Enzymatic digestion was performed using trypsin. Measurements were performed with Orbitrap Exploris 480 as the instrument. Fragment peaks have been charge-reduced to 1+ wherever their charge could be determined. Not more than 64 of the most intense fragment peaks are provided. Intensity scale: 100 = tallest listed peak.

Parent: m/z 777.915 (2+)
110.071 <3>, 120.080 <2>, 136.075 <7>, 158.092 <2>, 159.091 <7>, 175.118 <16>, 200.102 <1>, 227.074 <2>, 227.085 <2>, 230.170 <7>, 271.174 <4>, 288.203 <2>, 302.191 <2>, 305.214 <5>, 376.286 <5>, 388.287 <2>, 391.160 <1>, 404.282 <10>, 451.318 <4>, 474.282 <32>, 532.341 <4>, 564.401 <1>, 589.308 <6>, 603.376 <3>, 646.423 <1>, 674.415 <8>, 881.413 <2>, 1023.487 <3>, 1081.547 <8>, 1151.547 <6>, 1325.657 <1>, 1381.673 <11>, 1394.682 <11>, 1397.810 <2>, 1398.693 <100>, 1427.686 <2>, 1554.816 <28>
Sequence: (+304.21)-VQAAYEDWLR - 99%
Chemical formula: C65[13C]7H108N16[15N]2O20 | Calculated mass: 1553.8163 Da | Share of listed intensity explained: 51% | Neutral mass: 1553.815 Da | Stretches of unproven order: Y5-E6
Labelled peaks: 175.118 y1; 288.203 y2; 474.282 y3; 589.308 y4; 881.413 y6; 1023.487 y8; 1151.547 y9; 404.282 b1; 532.341 b2; 603.376 b3; 674.415 b4; 1081.547 b7; 158.092 y1-NH3; 271.174 y2-NH3; 376.286 a1; 646.423 a4; 1554.816 precursor; 136.075 Y immonium; 159.091 W immonium; 305.214 cleaved tag